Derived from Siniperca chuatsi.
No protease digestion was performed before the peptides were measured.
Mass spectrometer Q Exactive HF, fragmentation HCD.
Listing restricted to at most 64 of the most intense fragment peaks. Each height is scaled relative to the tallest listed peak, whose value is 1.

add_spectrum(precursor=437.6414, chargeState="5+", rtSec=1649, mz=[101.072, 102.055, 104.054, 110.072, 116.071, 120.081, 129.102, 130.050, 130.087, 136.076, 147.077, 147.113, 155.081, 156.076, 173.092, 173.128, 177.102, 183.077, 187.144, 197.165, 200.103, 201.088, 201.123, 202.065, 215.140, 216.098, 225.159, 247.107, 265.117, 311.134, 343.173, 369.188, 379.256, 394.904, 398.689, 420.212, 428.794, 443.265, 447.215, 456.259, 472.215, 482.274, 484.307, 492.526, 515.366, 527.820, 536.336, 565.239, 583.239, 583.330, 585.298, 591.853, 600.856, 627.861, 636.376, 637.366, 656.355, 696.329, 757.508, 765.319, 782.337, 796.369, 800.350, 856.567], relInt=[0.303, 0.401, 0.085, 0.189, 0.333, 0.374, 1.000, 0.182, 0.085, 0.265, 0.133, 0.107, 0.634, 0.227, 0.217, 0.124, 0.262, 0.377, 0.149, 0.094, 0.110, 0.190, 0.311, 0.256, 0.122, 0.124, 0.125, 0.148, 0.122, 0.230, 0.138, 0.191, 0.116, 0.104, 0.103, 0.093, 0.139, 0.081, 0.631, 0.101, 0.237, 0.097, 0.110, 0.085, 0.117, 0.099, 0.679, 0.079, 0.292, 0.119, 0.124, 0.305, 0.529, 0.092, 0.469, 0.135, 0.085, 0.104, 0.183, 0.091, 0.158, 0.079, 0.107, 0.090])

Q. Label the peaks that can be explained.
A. 101.072 is immonium Q | 102.055 is a(1) | 129.102 is y(1)-H2O | 130.087 is y(1)-NH3 | 147.113 is y(1) | 173.092 is a(2) | 183.077 is b(2)-H2O | 201.088 is b(2) | 311.134 is b(3)-H2O | 343.173 is b(6)++ | 379.256 is y(6)++ | 428.794 is y(7)++ | 456.259 is internal RADI | 472.215 is internal ERAD | 484.307 is y(8)-NH3++ | 515.366 is y(4) | 527.820 is y(9)-NH3++ | 536.336 is y(9)++ | 591.853 is y(10)-H2O++ | 600.856 is y(10)++ | 627.861 is y(11)-NH3++ | 636.376 is y(11)++ | 757.508 is y(6) | 782.337 is b(7)-H2O | 800.350 is b(7) | 856.567 is y(7)

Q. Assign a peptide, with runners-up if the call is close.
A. {"EAQERADIAESQVNKLRVK": "99%"}

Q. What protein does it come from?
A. Fast skeletal muscle myosin heavy chain isoform 2 (G0YU49), residues 1908 to 1926 (shared; other genes: 2).

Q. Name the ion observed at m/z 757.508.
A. The annotation at m/z 757.508 is y(6), which stands for the last 6 residues (NKLRVK), charge 1+.

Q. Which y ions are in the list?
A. y1, y4, y6, y7, y9, y10 and y11.

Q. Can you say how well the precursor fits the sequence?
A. The m/z should be 437.6404 in theory, so the error is +2.2 ppm.